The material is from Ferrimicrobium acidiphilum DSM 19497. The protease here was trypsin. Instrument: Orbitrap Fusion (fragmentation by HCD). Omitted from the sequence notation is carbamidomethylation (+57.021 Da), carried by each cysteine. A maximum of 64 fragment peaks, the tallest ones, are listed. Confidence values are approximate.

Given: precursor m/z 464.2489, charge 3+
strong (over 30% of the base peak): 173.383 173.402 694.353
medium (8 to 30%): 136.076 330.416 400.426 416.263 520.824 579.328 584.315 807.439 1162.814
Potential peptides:
1. TKQPEIDYQLR (very likely, 90%)
Elemental formula: C61H99N17O20 | Calculated monoisotopic mass: 1389.7252 Da | Explained intensity: 31% | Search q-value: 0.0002 | Organism: Ferrimicrobium acidiphilum | Neutral mass: 1389.725 Da | Stretches of unproven order: T1-E5, Q9-R11
Fragment matches: 416.26 y3; 579.33 y4; 694.35 y5; 807.44 y6; 136.08 imm. Y